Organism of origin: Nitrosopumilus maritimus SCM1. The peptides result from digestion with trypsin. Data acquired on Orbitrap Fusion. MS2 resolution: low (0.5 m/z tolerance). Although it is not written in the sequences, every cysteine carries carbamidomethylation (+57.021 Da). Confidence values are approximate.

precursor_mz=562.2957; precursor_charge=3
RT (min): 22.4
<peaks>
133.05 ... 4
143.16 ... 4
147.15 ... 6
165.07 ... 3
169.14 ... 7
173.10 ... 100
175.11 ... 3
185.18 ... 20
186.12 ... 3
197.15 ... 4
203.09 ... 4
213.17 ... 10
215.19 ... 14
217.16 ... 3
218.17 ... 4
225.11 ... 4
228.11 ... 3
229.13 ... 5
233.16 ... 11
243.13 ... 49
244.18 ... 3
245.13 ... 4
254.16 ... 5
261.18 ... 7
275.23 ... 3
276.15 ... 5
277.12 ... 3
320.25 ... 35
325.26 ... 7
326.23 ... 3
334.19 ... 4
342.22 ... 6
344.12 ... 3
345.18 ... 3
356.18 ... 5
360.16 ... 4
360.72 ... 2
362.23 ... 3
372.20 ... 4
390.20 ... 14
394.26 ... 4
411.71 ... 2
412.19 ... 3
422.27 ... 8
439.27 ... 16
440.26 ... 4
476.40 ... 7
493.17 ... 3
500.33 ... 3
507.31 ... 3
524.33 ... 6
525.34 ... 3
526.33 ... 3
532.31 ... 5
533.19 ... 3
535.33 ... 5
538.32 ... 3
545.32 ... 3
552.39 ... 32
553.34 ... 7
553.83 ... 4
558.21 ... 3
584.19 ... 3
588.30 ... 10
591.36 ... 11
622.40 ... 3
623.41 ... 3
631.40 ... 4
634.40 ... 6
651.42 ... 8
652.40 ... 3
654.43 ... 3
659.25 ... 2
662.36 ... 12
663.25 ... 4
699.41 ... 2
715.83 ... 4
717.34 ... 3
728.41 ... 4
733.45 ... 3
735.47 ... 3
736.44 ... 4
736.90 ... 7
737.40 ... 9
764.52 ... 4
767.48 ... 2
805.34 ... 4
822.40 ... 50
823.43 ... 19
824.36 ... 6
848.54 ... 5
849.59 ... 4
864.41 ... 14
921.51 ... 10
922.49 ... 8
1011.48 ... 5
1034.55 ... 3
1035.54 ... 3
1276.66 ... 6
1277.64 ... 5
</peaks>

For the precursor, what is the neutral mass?
From (m/z − 1.00728) × 3 we get 1683.865 Da.

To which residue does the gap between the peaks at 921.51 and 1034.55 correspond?
Observed 113.04, residue mass 113.08, matched to leucine or isoleucine (L/I).

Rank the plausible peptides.
VIPVGANIVCADNSGAK, firm

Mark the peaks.
| m/z | ion |
|---|---|
| 822.40 | y8+ |
| 185.18 | a2+ |
| 823.43 | y8+ M+1 |
| 662.36 | y7+ |
| 591.36 | y6+ |
| 213.17 | b2+ |
| 921.51 | y9+ |
| 651.42 | b7+ |
| 736.90 | y15++ |
| 634.40 | b7-NH3+ |
| 147.15 | y1+ |
| 1276.66 | y13+ |
| 1277.64 | y13+ M+1 |
| 663.25 | y7+ M+1 |
| 764.52 | b8+ |
| 218.17 | y2+ |
| 362.23 | y4+ |
| 652.40 | b7+ M+1 |
| 275.23 | y3+ |
| 1034.55 | y10+ |
| 411.71 | y8++ |